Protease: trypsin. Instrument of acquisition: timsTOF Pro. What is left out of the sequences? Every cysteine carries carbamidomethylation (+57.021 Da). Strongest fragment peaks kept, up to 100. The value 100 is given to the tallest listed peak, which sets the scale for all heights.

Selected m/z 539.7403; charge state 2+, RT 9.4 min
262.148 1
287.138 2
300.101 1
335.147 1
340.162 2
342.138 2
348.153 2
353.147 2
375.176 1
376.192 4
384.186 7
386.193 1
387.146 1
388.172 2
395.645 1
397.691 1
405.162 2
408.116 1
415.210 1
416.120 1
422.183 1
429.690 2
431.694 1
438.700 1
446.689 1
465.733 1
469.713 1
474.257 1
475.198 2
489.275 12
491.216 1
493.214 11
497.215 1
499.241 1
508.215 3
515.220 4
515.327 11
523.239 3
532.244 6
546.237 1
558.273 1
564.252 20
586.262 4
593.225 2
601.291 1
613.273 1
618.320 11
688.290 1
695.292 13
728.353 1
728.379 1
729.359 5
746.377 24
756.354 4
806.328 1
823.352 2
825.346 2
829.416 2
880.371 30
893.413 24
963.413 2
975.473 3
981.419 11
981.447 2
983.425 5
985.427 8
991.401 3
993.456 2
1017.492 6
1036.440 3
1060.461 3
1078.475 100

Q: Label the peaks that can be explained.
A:
335.147,y2+ +CR
422.183,y3+ +S
493.214,y4+ +A
564.252,y5+ +A
695.292,y6+ +M
348.153,y6++
823.352,y7+ +Q
880.371,y8+ +G
981.419,y9+ +T
491.216,y9++
384.186,b4+
515.220,b5+ +M
586.262,b6+ +A
546.237,y5-H2O+
806.328,y7-NH3+
963.413,y9-H2O+
497.215,b5-H2O+
1078.475,precursor+

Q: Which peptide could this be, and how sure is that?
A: PTGQMAASCR
Confidence: 0.99

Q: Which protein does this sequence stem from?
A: 17 kDa surface antigen (CCNA_00359, A0A0H3C5P3), residues 223 to 232.

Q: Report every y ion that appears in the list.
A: y2, y3, y4, y5, y6, y7, y8 and y9.

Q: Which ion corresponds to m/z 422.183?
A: m/z 422.183 represents y3+, namely the last 3 residues (SCR), charge 1+.